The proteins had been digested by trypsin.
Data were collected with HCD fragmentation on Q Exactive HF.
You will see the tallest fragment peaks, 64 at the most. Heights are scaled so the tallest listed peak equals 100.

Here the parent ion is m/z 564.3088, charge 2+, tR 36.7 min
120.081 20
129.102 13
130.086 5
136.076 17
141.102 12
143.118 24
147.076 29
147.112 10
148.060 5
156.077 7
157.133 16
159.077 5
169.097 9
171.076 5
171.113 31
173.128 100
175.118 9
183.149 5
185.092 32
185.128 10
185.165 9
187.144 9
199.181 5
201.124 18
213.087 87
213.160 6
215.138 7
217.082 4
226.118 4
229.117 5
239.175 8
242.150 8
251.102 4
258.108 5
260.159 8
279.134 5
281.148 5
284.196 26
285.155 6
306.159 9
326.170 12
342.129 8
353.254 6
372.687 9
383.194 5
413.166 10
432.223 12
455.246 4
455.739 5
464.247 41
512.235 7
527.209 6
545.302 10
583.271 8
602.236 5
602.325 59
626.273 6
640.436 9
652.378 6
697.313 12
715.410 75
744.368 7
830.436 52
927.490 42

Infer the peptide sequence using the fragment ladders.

The precursor has m/z 564.3088 and charge 2+, which gives a neutral mass of 1126.603 Da.

y series | from C-terminus | start H2O + H+ (19.018):
y1 148.060: +129.042 = E
y3 432.223: +284.163 = a gap that may be Q + R (this step gives no order)
y4 545.302: +113.079 = L/I
y5 602.325: +57.023 = G
y6 715.410: +113.085 = L/I
y7 830.436: +115.026 = D
y8 927.490: +97.054 = P
Last y ion to MH+: 200.12 = a gap that may be L/I + S, or T + V (this step gives no order)

Together the steps give [200.12]PDLGL[284.163]E, with each open stretch written as its mass. L is written for L/I.

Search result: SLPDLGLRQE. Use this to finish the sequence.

200.12 Da is SL, whose residues add up to 200.116.
284.163 Da is RQ, whose residues add up to 284.160.
Whole peptide: calculated 1126.598 Da, measured 1126.603.

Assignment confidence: almost certain
Fragment matches:
int LG-CO 143.118
y(1) 148.060
int LG 171.113
a(2) 173.128
int PD-CO 185.092
b(2) 201.124
int PD 213.087
int DL 229.117
y(2)-H2O 258.108
int LGL 284.196
int LPD 326.170
int PDLG 383.194
y(3) 432.223
y(8)-H2O++ 455.246
y(8)-NH3++ 455.739
y(8)++ 464.247
y(4) 545.302
y(5) 602.325
int PDLGLR 652.378
y(6) 715.410
y(7) 830.436
y(8) 927.490